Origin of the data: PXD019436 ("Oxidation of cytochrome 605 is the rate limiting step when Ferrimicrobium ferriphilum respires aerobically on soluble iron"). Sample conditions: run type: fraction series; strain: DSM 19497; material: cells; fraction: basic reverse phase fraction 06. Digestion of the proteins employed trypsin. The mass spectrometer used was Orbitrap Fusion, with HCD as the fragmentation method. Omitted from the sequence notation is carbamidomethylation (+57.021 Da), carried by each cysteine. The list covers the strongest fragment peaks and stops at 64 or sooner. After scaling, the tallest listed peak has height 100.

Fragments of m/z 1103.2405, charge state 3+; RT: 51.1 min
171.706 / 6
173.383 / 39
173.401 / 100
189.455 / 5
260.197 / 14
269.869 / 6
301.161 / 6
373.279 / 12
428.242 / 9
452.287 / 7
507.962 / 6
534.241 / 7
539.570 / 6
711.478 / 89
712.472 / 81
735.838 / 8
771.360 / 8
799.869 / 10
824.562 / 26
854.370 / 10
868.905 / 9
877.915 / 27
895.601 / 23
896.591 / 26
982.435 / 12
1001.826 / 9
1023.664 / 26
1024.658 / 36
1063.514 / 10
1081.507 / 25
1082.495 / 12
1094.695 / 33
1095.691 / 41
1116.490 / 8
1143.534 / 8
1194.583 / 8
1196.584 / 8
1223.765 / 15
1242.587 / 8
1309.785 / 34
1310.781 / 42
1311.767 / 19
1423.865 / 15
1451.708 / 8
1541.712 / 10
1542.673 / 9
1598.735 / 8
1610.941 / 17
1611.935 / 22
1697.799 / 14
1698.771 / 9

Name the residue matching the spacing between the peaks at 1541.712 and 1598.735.
The difference is 57.023, which corresponds to glycine (G), residue mass 57.021.

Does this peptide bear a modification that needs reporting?
Yes, as follows: oxidation on M12 and deamidation on Q13.

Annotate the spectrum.
* 260.197 = y2 +LK
* 373.279 = y3 +I
* 711.478 = y6 +PQL
* 824.562 = y7 +L
* 895.601 = y8 +A
* 1023.664 = y9 +Q
* 1094.695 = y10 +A
* 1309.785 = y12 +SQ
* 1610.941 = y15 +GML
* 854.370 = b8
* 982.435 = b9 +Q
* 1081.507 = b10 +V
* 1194.583 = b11 +L
* 1541.712 = b14 +M[Oxidation]Q[Deamidated]A
* 1598.735 = b15 +G
* 1697.799 = b16 +V
* 534.241 = b5-H2O
* 452.287 = int. LPQL
* 1095.691 = y10 iso1
* 1310.781 = y12 iso1
* 1611.935 = y15 iso1

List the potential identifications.
AMTTFSSQQVLM[Oxidation]Q[Deamidated]AGVGMLSQAQALPQLILK (confidence 90%)

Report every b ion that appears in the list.
b8, b9, b10, b11, b14, b15 and b16.

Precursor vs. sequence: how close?
Taking 1103.2415 as the calculated m/z, the error equals -0.9 ppm.

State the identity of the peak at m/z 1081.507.
m/z 1081.507 = b10; the first 10 residues (AMTTFSSQQV), charge 1+.